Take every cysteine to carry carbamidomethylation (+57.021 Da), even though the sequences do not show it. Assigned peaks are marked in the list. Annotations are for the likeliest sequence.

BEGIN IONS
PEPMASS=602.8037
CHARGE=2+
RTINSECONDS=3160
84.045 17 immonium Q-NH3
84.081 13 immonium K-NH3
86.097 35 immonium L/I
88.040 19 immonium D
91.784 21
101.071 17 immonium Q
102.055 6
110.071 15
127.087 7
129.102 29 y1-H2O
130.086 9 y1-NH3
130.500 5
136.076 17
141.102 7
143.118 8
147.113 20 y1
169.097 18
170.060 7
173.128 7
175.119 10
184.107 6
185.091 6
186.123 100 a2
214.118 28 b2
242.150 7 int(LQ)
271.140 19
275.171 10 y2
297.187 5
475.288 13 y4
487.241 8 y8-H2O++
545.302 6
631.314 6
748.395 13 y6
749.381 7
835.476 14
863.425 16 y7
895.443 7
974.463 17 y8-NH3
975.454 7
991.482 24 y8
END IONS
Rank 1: NVQDCLSLQK (99%)
Modified residues: only the fixed ones
Calculated mass: 1203.5918 Da
Precursor error: +0.9 ppm
Cleavages seen: 6 of 9
From protein: L-dopachrome tautomerase (Dct, P29812)
Position in protein: 324-333
Species: Mus musculus
Precursor neutral mass: 1203.593 Da
Residues whose order the peaks leave open: N1-V2, C5-L6, S7-L8

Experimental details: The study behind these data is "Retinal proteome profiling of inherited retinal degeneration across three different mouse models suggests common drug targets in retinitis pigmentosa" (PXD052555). The sample derives from Mus musculus. The sample: material: retina; genotype: Pde6b rd10 homozygous; health: retinitis pigmentosa model; time: postnatal day 38; setting: dark rearing to postnatal day 28, then cyclic light rearing for 9 days; sex: male. Digestion of the proteins employed trypsin. The measurements used Q Exactive as the mass spectrometer and HCD for fragmentation.